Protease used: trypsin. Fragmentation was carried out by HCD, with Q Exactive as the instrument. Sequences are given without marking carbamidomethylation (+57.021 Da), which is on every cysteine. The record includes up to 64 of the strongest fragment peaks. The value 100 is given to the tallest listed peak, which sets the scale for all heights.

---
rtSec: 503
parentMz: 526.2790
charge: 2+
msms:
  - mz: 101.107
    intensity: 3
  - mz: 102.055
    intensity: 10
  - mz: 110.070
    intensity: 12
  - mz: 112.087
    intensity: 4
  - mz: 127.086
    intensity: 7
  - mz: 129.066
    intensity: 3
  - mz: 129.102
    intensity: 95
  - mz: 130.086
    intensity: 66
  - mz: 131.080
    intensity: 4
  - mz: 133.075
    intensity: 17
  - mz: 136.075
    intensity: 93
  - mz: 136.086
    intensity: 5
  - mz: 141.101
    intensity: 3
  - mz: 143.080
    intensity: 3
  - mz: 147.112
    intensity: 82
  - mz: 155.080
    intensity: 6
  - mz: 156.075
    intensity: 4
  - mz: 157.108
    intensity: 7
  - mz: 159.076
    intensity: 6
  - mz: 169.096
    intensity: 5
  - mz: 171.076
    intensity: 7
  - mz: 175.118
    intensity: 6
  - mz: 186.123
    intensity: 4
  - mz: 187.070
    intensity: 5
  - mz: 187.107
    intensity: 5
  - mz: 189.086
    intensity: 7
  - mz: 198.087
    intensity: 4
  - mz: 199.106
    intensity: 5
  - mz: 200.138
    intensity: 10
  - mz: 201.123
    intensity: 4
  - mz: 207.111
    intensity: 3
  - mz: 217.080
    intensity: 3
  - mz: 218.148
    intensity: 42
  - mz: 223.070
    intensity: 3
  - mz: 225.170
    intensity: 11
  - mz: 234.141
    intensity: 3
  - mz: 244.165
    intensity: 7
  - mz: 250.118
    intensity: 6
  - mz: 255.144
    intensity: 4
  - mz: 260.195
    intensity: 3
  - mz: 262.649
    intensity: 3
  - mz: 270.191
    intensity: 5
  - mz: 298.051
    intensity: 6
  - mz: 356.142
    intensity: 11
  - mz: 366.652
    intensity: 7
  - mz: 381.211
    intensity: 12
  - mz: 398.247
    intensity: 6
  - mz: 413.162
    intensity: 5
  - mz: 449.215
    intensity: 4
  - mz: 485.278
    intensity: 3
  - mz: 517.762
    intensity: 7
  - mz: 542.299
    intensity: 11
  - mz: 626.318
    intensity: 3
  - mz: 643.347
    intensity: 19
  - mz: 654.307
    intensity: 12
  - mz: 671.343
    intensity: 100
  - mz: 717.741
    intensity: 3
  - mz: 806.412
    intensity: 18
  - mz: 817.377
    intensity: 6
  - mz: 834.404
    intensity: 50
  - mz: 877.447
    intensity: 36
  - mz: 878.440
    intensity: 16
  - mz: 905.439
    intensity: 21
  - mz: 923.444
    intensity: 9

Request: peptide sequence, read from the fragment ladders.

Precursor at m/z 526.2790 and 2+, hence neutral mass 1050.543 Da.

y-ion series, C-terminus onward, starting at 19.018 (water plus a proton):
y1 147.112: +128.094 = K
y2 218.148: +71.036 = A
y3 381.211: +163.063 = Y
y? 654.307: +273.096 = tentatively C(+57.02) + L/I, or S + W, order unknown
The last y ion falls 397.24 short of MH+, which corresponds to an unresolved gap

b ladder as read from the N-terminus, with a proton (1.007) as the base:
b2 270.191: +269.184 = tentatively L/I + R, order unknown
b3 398.247: +128.056 = Q
b4 485.278: +87.031 = S
b5 542.299: +57.021 = G
b6 671.343: +129.044 = E
b7 834.404: +163.061 = Y
b8 905.439: +71.035 = A
The last b ion falls 128.10 short of MH+ minus water, which corresponds to K

So far the sequence reads [269.184 Da]QSGEYAK, with masses in place of the unread parts.

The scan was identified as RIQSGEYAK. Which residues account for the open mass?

RI weighs 269.185, for the gap of 269.184.
Peptide mass: 1050.546 Da (calculated).

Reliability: 99%
Marked peaks: imm. K = 101.107 | imm. E = 102.055 | imm. R-NH3 = 112.087 | y1-H2O = 129.102 | y1-NH3 = 130.086 | imm. Y = 136.075 | y1 = 147.112 | int(GE-CO) = 159.076 | int(GE) = 187.070 | y2-H2O = 200.138 | y2-NH3 = 201.123 | y2 = 218.148 | b4-H2O++ = 234.141 | b5-H2O++ = 262.649 | b2 = 270.191 | y3 = 381.211 | b3 = 398.247 | b4 = 485.278 | parent-NH3++ = 517.762 | b5 = 542.299 | a6 = 643.347 | y6 = 654.307 | b6 = 671.343 | a7 = 806.412 | b7-NH3 = 817.377 | b7 = 834.404 | a8 = 877.447 | b8 = 905.439